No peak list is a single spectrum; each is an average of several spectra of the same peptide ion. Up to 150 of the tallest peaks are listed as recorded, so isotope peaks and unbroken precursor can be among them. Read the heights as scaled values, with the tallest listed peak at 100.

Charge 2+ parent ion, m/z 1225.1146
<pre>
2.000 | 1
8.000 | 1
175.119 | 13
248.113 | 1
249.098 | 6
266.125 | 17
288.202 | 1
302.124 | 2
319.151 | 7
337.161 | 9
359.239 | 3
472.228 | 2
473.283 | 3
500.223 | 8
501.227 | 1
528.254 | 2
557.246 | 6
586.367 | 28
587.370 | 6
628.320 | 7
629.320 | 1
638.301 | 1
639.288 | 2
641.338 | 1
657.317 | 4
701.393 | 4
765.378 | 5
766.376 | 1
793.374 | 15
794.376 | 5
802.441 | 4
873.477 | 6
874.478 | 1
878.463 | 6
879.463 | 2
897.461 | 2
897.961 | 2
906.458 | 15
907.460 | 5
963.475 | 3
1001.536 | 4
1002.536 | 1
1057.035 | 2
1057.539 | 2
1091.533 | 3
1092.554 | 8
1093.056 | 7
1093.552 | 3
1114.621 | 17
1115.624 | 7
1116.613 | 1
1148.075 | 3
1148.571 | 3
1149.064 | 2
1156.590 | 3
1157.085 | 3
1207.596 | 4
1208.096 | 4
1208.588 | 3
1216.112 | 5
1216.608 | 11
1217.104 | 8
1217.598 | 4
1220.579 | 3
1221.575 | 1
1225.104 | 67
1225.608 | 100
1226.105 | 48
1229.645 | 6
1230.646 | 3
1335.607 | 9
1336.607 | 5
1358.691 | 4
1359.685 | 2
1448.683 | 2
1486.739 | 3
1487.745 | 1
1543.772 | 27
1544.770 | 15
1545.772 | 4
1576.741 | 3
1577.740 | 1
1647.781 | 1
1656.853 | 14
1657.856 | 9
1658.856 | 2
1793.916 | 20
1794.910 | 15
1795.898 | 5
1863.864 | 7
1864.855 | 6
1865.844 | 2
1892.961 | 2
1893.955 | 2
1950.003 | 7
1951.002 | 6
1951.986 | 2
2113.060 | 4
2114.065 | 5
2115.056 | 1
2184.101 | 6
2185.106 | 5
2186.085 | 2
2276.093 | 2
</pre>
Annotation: 175.119 y1; 288.202 y2; 359.239 y3; 473.283 y4; 586.367 y5; 701.393 y6; 802.441 y7; 873.477 y8; 1001.536 y9; 1114.621 y10; 1229.645 y11; 1358.691 y12; 1486.739 y13; 1543.772 y14; 1656.853 y15; 1793.916 y16; 897.461 y16(2+); 1950.003 y18; 2113.060 y19; 1057.035 y19(2+); 2184.101 y20; 1092.554 y20(2+); 1156.590 y21(2+); 266.125 b2; 337.161 b3; 500.223 b4; 557.246 b5; 793.374 b7; 906.458 b8; 963.475 b9; 1091.533 b10; 1220.579 b11; 1335.607 b12; 1448.683 b13; 1576.741 b14; 1647.781 b15; 1863.864 b17; 1148.075 y21-17(2+); 248.113 b2-18; 249.098 b2-17; 319.151 b3-18; 638.301 b6-18; 639.288 b6-17; 472.228 a4; 765.378 a7; 878.463 a8; 1216.112 p-18(2+); 1216.608 p-17(2+); 1225.104 p(2+); 501.227 b4 13C; 587.370 y5 13C; 766.376 a7 13C; 794.376 b7 13C; 874.478 y8 13C; 879.463 a8 13C; 897.961 y16(2+) 13C; 907.460 b8 13C; 1002.536 y9 13C; 1057.539 y19(2+) 13C; 1093.056 y20(2+) 13C; 1093.552 y20(2+) 13C2; 1115.624 y10 13C; 1116.613 y10 13C2; 1148.571 y21-17(2+) 13C; 1149.064 y21-17(2+) 13C2; 1157.085 y21(2+) 13C; 1217.104 p-17(2+) 13C; 1217.598 p-17(2+) 13C2; 1221.575 b11 13C; 1225.608 p(2+) 13C; 1226.105 p(2+) 13C2; 1230.646 y11 13C; 1336.607 b12 13C; 1359.685 y12 13C; 1487.745 y13 13C; 1544.770 y14 13C; 1545.772 y14 13C2; 1577.740 b14 13C; 1657.856 y15 13C; 1658.856 y15 13C2; 1794.910 y16 13C; 1795.898 y16 13C2; 1864.855 b17 13C; 1865.844 b17 13C2; 1951.002 y18 13C; 1951.986 y18 13C2; 2114.065 y19 13C; 2115.056 y19 13C2; 2185.106 y20 13C; 2186.085 y20 13C2
Putative IDs:
1. HQAYGVHLGQEDLQATDLNAIR [near certain, 99%]
PTMs: none | Formula: C105H165N33O35 | Intensity explained: 95% | Residues the ladder does not order: none

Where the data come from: The sample comes from Escherichia coli. Precursor fragmentation: HCD.